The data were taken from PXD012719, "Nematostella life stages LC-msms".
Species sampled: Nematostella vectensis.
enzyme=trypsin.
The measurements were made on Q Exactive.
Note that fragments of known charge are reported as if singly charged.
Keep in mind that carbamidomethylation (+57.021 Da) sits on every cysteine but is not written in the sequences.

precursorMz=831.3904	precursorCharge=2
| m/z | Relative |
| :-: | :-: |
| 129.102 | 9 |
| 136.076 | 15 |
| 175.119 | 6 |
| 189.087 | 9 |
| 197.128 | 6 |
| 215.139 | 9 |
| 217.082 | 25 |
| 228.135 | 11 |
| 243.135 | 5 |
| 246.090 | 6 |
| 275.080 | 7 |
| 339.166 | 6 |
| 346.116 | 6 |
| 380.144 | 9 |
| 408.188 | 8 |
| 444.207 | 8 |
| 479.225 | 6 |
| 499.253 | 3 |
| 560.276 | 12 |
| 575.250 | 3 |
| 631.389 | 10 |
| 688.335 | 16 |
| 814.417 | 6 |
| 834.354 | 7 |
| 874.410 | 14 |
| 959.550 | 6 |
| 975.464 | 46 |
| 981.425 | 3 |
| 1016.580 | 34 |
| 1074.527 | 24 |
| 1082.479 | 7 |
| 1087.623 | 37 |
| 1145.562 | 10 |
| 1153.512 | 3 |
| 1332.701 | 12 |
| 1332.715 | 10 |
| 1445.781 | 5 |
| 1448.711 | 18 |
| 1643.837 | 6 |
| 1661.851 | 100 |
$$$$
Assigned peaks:
175.119	y1
560.276	y5
688.335	y6
874.410	y7
975.464	y8
1074.527	y9
1145.562	y10
243.135	b2
479.225	y8-H2O(2+)
339.166	b3-H2O
215.139	a2
346.116	int NCA
Interpretation: EINCAVTWQGQEAR (99%)
PTMs: only the fixed ones | Monoisotopic mass: 1660.7628 Da | Share of listed intensity explained: 29% | Bonds covered: 8 of 13 | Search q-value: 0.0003 | Protein: PH domain-containing protein (NEMVEDRAFT_v1g224473, A7TAE6) | Observed mass: 1660.766 Da